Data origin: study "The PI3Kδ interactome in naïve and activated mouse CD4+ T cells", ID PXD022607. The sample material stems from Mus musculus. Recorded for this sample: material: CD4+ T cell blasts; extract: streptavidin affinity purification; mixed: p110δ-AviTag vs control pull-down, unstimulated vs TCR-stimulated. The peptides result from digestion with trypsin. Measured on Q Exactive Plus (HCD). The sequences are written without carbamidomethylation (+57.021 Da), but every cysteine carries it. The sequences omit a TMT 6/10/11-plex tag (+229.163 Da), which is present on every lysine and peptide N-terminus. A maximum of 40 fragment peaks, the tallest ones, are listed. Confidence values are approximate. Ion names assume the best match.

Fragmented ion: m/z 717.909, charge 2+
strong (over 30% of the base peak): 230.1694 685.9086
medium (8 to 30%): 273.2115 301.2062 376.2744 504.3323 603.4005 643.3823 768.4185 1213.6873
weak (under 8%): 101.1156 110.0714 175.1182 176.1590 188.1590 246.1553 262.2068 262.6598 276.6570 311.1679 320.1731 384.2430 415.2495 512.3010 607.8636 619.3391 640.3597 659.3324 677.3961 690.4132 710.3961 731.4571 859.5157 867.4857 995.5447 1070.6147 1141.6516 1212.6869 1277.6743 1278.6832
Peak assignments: 376.2744 (y1 +K), 504.3323 (y2 +Q), 603.4005 (y3 +V), 731.4571 (y4 +Q), 859.5157 (y5 +Q), 301.2062 (b1 +A), 1070.6147 (y7-CH4SO), 384.2430 (b2-CH4SO), 512.3010 (b3-CH4SO), 640.3597 (b4-CH4SO), 768.4185 (b5-CH4SO), 867.4857 (b6-CH4SO), 995.5447 (b7-CH4SO), 273.2115 (a1), 685.9086 (parent-CH4SO^2), 230.1694 (cleaved tag)
Interpretation: AM[Oxidation]QQQVQK, very strong
Modified residues: oxidation on M2
Chemical formula: C55[13C]8H109N15[15N]2O18S
Theoretical neutral mass: 1433.8066 Da
Backbone bonds with an ion: 6 of 7
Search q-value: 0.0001
Source protein: Hsp70-binding protein 1 (Hspbp1, Q99P31)
Protein positions: 236-243
Organism: Mus musculus
Precursor neutral mass: 1433.803 Da